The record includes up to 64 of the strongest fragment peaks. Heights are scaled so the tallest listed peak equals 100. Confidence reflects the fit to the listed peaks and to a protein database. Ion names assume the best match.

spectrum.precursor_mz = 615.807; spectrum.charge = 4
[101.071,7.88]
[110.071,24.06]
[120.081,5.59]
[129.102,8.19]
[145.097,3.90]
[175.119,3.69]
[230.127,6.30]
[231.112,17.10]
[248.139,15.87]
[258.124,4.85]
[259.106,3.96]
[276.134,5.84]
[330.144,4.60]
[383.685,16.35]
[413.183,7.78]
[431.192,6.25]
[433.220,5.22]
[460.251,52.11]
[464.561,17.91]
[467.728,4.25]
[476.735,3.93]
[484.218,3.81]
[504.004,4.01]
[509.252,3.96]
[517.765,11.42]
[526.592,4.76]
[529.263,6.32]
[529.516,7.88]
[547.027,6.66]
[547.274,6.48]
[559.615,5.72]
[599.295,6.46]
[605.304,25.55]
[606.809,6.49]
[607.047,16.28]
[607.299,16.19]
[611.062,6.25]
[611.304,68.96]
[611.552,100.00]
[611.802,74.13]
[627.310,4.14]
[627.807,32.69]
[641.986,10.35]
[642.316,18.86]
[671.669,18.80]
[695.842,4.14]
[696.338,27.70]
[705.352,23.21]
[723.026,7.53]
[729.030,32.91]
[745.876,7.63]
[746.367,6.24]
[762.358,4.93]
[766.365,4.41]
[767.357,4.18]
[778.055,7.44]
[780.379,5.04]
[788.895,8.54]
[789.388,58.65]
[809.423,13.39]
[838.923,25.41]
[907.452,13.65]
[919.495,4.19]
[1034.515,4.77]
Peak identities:
101.071  a1
110.071  imm. H
120.081  imm. F
175.119  y1
248.139  a2
258.124  b2-18
259.106  b2-17
276.134  b2
330.144  b3-17
383.685  b7-18(2+)
431.192  b4-17
433.220  b8-18(2+)
460.251  y8(2+)
464.561  y12(3+)
476.735  b9-18(2+)
509.252  y9-17(2+)
517.765  y9(2+)
526.592  y14(3+)
529.263  y19(4+)
529.516  y19(4+) 13C
547.027  y20(4+)
547.274  y20(4+) 13C
559.615  y15(3+)
599.295  y10(2+)
605.304  y16(3+)
611.304  parent-18(4+)
611.552  parent-17(4+)
611.802  parent-17(4+) 13C
627.807  y11(2+)
671.669  y18(3+)
696.338  y12(2+)
705.352  y19(3+)
729.030  y20(3+)
745.876  y13(2+)
762.358  b14-18(2+)
766.365  b7-18
778.055  y21(3+)
780.379  y14-18(2+)
789.388  y14(2+)
838.923  y15(2+)
907.452  y16(2+)
919.495  y8
1034.515  y9
Peptide candidates:
#1 QFATAQHVSVHGYN[Deamidated]GRETLTSR	firm
Chemical formula: C105H162N34O35
Matched intensity: 81%
Backbone bonds with an ion: 14 of 21
Protein: Uncharacterized protein (Amuc_1656, B2UM31)
Position in protein: 52-73
Organism: Akkermansia muciniphila

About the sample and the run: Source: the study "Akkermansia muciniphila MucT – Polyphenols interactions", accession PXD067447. The sample was sourced from Akkermansia muciniphila ATCC BAA-835. Conditions of this sample: strain: MucT (ATCC BAA-835); material: cells; medium: basal medium; treatment: vehicle control; time: 21 h. Proteolysis: trypsin. Note that the data were acquired on Orbitrap Exploris 480 with HCD fragmentation.